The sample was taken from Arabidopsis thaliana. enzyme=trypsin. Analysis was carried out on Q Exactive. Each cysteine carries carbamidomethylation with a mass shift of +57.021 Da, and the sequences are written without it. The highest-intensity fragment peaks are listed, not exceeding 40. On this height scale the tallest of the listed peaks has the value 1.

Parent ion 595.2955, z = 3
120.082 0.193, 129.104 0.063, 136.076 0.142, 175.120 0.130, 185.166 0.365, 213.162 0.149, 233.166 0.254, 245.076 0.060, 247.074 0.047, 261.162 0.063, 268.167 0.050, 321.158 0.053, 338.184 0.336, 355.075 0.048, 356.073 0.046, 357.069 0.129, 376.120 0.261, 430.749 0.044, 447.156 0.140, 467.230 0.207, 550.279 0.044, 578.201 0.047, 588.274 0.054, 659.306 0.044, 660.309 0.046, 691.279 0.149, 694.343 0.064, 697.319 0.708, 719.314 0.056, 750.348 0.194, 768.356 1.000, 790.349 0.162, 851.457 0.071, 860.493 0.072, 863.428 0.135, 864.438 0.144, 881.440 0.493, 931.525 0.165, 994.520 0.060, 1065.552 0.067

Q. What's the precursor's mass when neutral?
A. Take the m/z, subtract 1.00728, multiply what remains by 3, and you get 1782.865 Da.

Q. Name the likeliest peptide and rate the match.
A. VLMDEMAIIATEEYR
Match confidence: confident

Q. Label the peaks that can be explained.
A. 768.36 -> y6; 697.32 -> y5; 881.44 -> y7; 185.17 -> a2; 338.18 -> y2; 376.12 -> internal-MDE; 467.23 -> y3; 750.35 -> y6-H2O; 790.35 -> b7; 213.16 -> b2; 864.44 -> y7-H2O 13C; 136.08 -> immonium Y; 447.16 -> internal-DEMA; 863.43 -> y7-H2O; 175.12 -> y1; 1065.55 -> y9; 994.52 -> y8; 245.08 -> internal-DE; 719.31 -> b6; 588.27 -> b5; 321.16 -> y2-NH3; 247.07 -> internal-MD

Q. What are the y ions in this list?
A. y1, y2, y3, y5, y6, y7, y8 and y9.